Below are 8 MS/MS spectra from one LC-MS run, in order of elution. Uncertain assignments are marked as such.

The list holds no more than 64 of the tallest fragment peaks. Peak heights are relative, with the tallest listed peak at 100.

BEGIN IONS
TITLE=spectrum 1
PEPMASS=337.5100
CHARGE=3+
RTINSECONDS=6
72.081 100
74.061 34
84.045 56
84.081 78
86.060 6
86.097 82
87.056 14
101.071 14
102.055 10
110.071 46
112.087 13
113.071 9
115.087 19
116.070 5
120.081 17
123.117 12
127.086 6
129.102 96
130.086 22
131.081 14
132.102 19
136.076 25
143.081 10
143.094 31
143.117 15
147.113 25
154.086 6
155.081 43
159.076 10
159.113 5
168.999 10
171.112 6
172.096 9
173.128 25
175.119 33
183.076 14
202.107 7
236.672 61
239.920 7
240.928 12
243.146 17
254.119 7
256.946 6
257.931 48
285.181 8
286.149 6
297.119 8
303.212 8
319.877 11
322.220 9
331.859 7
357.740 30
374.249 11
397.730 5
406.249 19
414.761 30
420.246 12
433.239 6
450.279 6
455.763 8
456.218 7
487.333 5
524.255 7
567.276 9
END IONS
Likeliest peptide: VTDKGSFEK (80%)
Interpreted peaks: 147.113 [y1]; 74.061 [y1 2+]; 567.276 [y5]; 456.218 [y8 2+]; 129.102 [y1-H2O]; 130.086 [y1-NH3]; 173.128 [a2]; 72.081 [immonium V]; 84.045 [immonium E-H2O]; 84.081 [immonium K-NH3]; 102.055 [immonium E]; 120.081 [immonium F]

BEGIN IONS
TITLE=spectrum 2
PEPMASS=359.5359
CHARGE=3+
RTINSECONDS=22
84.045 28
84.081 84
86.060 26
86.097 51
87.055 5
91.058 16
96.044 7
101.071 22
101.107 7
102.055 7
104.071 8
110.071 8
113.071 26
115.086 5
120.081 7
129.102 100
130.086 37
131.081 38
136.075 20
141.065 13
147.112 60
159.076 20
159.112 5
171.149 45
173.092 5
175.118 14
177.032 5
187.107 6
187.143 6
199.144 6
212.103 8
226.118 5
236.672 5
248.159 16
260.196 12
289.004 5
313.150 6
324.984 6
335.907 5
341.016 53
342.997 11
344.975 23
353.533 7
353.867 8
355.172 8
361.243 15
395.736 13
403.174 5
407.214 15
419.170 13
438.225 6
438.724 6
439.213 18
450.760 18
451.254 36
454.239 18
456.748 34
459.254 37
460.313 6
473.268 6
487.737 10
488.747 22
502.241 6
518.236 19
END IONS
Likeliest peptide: GTQSDKVTLK (99%)
Precursor error: -1.4 ppm; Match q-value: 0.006
Interpreted peaks: 147.112 [y1]; 260.196 [y2]; 361.243 [y3]; 460.313 [y4]; 395.736 [y7 2+]; 159.076 [b2]; 129.102 [y1-H2O]; 130.086 [y1-NH3]; 450.760 [y8-H2O 2+]; 451.254 [y8-NH3 2+]; 141.065 [b2-H2O]; 131.081 [a2]; 353.533 [prec-H2O 3+]; 84.045 [immonium Q-NH3]; 84.081 [immonium K-NH3]; 86.097 [immonium L/I]; 101.071 [immonium Q]; 101.107 [immonium K]; 353.867 [prec-H2O 3+ 13C]

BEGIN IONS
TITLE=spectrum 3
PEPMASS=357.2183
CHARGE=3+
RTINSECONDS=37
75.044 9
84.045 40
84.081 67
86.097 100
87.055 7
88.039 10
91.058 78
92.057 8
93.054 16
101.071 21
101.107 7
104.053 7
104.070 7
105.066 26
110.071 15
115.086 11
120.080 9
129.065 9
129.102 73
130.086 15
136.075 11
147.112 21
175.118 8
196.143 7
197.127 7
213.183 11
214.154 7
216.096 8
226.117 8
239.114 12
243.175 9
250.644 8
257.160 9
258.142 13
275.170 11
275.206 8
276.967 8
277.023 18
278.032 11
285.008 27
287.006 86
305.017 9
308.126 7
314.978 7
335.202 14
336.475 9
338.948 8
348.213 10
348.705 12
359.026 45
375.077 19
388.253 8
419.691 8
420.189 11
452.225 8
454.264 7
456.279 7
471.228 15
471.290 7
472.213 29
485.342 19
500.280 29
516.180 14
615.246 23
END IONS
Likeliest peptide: KTIQVPQQK (55%)
Interpreted peaks: 147.112 [y1]; 275.170 [y2]; 500.280 [y4]; 250.644 [y4 2+]; 471.290 [b4]; 129.102 [y1-H2O]; 130.086 [y1-NH3]; 257.160 [y2-H2O]; 258.142 [y2-NH3]; 454.264 [b4-NH3]; 101.107 [a1]; 84.045 [immonium Q-NH3]; 84.081 [immonium K-NH3]; 86.097 [immonium L/I]; 101.071 [immonium Q]

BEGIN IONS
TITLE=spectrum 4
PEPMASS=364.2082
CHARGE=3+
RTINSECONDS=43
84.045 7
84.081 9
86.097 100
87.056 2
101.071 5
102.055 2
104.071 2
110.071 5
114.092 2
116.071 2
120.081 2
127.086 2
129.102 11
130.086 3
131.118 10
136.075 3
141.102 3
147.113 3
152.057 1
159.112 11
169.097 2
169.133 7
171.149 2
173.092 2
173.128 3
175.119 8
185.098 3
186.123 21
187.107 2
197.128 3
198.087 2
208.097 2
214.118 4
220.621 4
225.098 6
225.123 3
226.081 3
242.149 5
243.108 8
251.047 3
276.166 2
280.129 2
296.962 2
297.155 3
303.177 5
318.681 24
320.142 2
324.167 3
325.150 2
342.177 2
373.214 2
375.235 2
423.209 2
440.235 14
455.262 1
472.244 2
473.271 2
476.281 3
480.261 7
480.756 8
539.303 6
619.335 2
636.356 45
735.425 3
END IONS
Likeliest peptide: IQNVPVHQR (99%)
Precursor error: -1.4 ppm; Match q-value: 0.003
Interpreted peaks: 175.119 [y1]; 303.177 [y2]; 440.235 [y3]; 220.621 [y3 2+]; 539.303 [y4]; 636.356 [y5]; 318.681 [y5 2+]; 735.425 [y6]; 242.149 [b2]; 455.262 [b4]; 423.209 [y3-NH3]; 619.335 [y5-NH3]; 480.756 [y8-NH3 2+]; 225.123 [b2-NH3]; 169.133 [internal VP-CO]; 186.123 [internal NV-CO]; 197.128 [internal VP]; 214.118 [internal NV]; 243.108 [internal QN]; 342.177 [internal QNV]; 84.045 [immonium Q-NH3]; 86.097 [immonium L/I]; 87.056 [immonium N]; 101.071 [immonium Q]; 110.071 [immonium H]

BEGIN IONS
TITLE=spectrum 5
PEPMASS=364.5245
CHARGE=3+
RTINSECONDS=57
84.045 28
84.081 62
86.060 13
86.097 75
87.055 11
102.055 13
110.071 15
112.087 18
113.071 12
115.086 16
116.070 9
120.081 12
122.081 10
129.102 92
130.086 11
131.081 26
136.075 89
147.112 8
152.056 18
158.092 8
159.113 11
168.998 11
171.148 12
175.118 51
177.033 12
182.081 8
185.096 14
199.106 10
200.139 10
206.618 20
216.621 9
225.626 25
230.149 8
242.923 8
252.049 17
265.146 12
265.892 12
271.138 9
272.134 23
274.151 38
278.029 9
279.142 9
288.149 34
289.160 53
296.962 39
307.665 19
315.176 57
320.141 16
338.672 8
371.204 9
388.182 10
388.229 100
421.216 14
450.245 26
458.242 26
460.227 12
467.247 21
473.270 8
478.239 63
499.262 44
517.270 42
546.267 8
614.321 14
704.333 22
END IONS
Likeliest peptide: GTRYPEVNR (99%)
Precursor error: -0.3 ppm; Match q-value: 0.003
Interpreted peaks: 175.118 [y1]; 289.160 [y2]; 388.229 [y3]; 517.270 [y4]; 614.321 [y5]; 307.665 [y5 2+]; 467.247 [y7 2+]; 315.176 [b3]; 158.092 [b3 2+]; 478.239 [b4]; 288.149 [b5 2+]; 704.333 [b6]; 272.134 [y2-NH3]; 371.204 [y3-NH3]; 499.262 [y4-H2O]; 458.242 [y7-H2O 2+]; 460.227 [b4-H2O]; 279.142 [b5-H2O 2+]; 131.081 [a2]; 450.245 [a4]; 421.216 [internal TRY]; 546.267 [internal RYPE]; 84.045 [immonium E-H2O]; 87.055 [immonium N]; 102.055 [immonium E]; 112.087 [immonium R-NH3]; 136.075 [immonium Y]

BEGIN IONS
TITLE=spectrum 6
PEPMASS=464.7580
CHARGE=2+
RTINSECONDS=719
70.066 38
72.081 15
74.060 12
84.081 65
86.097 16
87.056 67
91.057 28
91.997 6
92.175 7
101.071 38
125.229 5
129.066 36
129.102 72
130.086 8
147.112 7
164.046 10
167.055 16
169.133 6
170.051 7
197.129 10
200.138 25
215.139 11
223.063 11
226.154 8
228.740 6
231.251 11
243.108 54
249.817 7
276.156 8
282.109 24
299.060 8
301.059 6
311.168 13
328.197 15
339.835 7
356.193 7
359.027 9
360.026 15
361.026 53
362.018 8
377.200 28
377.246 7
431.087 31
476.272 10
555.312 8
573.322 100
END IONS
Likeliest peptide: GANIPVTEK (99%)
Precursor error: -1.2 ppm; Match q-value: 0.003
Interpreted peaks: 147.112 [y1]; 276.156 [y2]; 377.200 [y3]; 476.272 [y4]; 573.322 [y5]; 129.066 [b2]; 243.108 [b3]; 356.193 [b4]; 129.102 [y1-H2O]; 130.086 [y1-NH3]; 555.312 [y5-H2O]; 101.071 [a2]; 328.197 [a4]; 70.066 [immonium P]; 72.081 [immonium V]; 74.060 [immonium T]; 84.081 [immonium K-NH3]; 86.097 [immonium L/I]; 87.056 [immonium N]

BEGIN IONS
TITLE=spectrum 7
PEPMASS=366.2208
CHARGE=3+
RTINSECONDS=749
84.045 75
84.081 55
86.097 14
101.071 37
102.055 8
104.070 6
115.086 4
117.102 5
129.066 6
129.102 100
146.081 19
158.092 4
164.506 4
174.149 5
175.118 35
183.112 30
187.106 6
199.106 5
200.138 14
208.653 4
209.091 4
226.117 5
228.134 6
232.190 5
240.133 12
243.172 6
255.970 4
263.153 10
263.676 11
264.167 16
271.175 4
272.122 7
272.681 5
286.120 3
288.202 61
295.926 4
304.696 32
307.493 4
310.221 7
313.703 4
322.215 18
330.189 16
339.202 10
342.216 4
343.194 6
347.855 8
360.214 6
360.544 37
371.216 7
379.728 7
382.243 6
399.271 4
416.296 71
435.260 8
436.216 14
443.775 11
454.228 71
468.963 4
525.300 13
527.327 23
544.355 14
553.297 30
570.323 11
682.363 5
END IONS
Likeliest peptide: (-17.03)-QVKDVQKLR (99%)
Precursor error: +0.5 ppm; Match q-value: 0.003
Interpreted peaks: 175.118 [y1]; 288.202 [y2]; 416.296 [y3]; 208.653 [y3 2+]; 544.355 [y4]; 272.681 [y4 2+]; 322.215 [y5 2+]; 379.728 [y6 2+]; 443.775 [y7 2+]; 339.202 [b3]; 454.228 [b4]; 553.297 [b5]; 158.092 [y1-NH3]; 271.175 [y2-NH3]; 399.271 [y3-NH3]; 200.138 [y3-NH3 2+]; 527.327 [y4-NH3]; 264.167 [y4-NH3 2+]; 313.703 [y5-NH3 2+]; 371.216 [y6-NH3 2+]; 435.260 [y7-NH3 2+]; 436.216 [b4-H2O]; 84.045 [a1]; 183.112 [a2]; 525.300 [a5]; 360.214 [prec-H2O 3+]; 360.544 [prec-NH3 3+]; 228.134 [internal VQ]; 343.194 [internal VKD]; 84.081 [immonium K-NH3]; 86.097 [immonium L/I]; 101.071 [immonium Q]

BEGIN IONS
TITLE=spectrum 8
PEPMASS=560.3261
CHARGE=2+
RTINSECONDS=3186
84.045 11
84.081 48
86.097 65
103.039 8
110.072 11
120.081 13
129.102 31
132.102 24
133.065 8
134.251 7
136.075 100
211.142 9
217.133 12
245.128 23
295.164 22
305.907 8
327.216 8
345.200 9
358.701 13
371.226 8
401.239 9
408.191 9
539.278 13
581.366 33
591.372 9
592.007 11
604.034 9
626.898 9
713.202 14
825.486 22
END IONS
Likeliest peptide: KEIPIPFYL (95%)
Precursor error: +0.1 ppm; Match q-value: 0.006
Interpreted peaks: 132.102 [y1]; 295.164 [y2]; 539.278 [y4]; 371.226 [b3]; 581.366 [b5]; 825.486 [b7]; 211.142 [internal IP]; 217.133 [internal PF-CO]; 245.128 [internal PF]; 408.191 [internal PFY]; 84.045 [immonium E-H2O]; 84.081 [immonium K-NH3]; 86.097 [immonium L/I]; 120.081 [immonium F]; 136.075 [immonium Y]

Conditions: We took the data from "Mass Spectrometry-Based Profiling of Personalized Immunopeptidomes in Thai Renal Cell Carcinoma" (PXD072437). Organism of origin: Homo sapiens. No digest: the peptides were measured without adding a protease. Recorded on Q Exactive HF.